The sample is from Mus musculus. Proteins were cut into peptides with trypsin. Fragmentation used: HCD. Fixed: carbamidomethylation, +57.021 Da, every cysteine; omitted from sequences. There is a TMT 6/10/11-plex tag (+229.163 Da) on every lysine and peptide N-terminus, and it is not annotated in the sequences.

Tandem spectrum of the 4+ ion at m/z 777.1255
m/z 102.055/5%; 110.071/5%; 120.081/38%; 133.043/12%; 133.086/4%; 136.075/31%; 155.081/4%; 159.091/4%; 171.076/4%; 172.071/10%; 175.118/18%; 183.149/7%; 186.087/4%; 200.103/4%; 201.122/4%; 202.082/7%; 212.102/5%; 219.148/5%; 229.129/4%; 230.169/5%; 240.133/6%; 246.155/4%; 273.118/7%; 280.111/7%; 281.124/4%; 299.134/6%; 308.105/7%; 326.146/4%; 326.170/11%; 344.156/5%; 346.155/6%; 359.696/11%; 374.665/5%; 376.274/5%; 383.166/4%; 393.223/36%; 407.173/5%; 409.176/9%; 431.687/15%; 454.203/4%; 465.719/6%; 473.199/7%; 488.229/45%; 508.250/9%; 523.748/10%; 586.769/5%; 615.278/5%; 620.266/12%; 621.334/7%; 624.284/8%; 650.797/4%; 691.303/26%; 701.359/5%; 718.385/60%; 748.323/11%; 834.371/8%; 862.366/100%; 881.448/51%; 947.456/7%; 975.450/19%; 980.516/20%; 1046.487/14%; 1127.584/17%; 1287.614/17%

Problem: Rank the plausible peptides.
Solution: Y(ph)FAGNLASGGAAGATSLCFVYPLDFAR
How sure: very strong

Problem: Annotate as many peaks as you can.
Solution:
862.366: b5
718.385: y6
881.448: y7
120.081: Imm-F
393.223: y3
136.075: Imm-Y
691.303: b3
980.516: y8
975.450: b6
175.118: y1
1127.584: y9
1287.614: y10
1046.487: b7
620.266: b2
133.043: Imm-C(cam)
748.323: b4
359.696: y6 2+
326.170: int(PLD)
172.071: int(GN)
508.250: y4
834.371: a5
947.456: a6
280.111: int(CF-CO)
473.199: b1
273.118: int(ASGG)
202.082: int(SGG)
621.334: y5
308.105: int(CF)
407.173: int(CFV)
701.359: y6-NH3
230.169: tag ion
229.129: y2-NH3
186.087: int(GGA)
246.155: y2
201.122: int(SL)
200.103: int(GAA)

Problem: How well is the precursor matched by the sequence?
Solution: The theoretical value, m/z 777.1240, yields a relative error of +1.9 ppm.

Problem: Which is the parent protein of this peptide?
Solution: ADP/ATP translocase 1 (Slc25a4, P48962), residues 112 to 138; the same sequence is also encoded elsewhere (other genes: 1).